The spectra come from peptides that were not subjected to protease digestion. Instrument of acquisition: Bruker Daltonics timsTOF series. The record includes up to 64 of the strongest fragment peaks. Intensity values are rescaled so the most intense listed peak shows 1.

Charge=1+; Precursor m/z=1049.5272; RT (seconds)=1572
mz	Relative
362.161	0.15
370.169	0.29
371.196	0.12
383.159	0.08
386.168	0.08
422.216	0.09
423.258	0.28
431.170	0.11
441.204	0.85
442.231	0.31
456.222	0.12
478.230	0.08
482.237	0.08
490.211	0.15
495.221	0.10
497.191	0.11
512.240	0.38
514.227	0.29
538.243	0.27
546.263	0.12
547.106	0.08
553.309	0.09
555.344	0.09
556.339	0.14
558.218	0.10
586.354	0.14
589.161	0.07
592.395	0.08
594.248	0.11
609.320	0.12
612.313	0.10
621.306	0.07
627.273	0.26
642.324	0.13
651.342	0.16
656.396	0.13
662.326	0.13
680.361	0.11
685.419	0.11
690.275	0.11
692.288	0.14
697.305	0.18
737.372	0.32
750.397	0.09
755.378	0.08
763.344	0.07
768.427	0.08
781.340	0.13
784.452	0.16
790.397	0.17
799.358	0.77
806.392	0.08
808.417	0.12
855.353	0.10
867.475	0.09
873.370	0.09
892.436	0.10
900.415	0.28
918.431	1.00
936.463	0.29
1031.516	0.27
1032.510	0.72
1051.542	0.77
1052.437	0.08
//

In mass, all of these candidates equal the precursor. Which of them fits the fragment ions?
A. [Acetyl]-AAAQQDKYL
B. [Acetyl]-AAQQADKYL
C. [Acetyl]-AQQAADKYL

Candidate C. How many b and y ions does each candidate match? 6 for A, 9 for B and 11 for C.

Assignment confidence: very high, 99%
Peaks accounted for:
b8 918.43
b4 441.20
prec-NH3 1032.51
b5 512.24
b7-H2O 737.37
y8 936.46
b3 370.17
b8-H2O 900.42
y3 423.26
prec-H2O 1031.52
b6 627.27
y7-H2O 790.40
y7 808.42
y5 609.32
y6 680.36
b5-NH3 495.22
b7 755.38
internal QAAD 386.17
internal ADKY 478.23